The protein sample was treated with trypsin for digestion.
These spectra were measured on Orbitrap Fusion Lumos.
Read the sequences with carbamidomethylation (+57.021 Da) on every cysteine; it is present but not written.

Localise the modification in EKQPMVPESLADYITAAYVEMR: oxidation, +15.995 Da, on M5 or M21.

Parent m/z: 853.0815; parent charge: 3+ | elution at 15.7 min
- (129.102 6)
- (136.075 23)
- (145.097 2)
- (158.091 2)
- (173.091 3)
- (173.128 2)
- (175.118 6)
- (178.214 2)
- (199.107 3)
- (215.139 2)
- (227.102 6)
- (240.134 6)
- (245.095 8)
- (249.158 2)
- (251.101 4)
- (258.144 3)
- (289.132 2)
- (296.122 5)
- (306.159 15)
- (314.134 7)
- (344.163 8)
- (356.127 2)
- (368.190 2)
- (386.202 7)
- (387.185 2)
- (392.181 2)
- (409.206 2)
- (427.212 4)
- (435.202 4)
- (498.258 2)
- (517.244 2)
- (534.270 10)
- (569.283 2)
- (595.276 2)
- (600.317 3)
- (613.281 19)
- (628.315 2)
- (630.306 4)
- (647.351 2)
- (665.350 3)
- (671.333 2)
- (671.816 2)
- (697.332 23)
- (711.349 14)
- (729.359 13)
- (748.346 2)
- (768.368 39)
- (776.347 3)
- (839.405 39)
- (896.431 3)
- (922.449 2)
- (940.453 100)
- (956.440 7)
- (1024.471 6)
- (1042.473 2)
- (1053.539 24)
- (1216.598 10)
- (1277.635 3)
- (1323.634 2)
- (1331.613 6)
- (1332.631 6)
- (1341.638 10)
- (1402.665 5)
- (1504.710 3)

The modification is on M5: EKQPM(ox)VPESLADYITAAYVEMR. What is seen for y6+ at 768.368, y7+ at 839.405 and y8+ at 940.453 fits M5 and does not fit M21.

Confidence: 99%
Fragment assignments:
y1+	175.12
y2+	306.16
y3+	435.20
y4+	534.27
y5+	697.33
y6+	768.37
y7+	839.41
y8+	940.45
y9+	1053.54
y10+	1216.60
y12+	1402.67
b2+	258.14
b3+	386.20
b6+	729.36
b12+	1341.64
y1-NH3+	158.09
y2-NH3+	289.13
y4-NH3+	517.24
y8-H2O+	922.45
b2-H2O+	240.13
b3-H2O+	368.19
b6-H2O+	711.35
b9-H2O+	1024.47
b10-H2O++	569.28
b12-CH4SO+	1277.64
int TA-CO	145.10
int TA	173.09
int PE-CO	199.11
int IT	215.14
int PE	227.10
int PM(ox)	245.10
int PES-H2O	296.12
int PES	314.13
int PM(ox)V	344.16
int SLAD	387.19
int DYI	392.18
int PESLA	498.26
int PESLAD	613.28
Imm-Y	136.08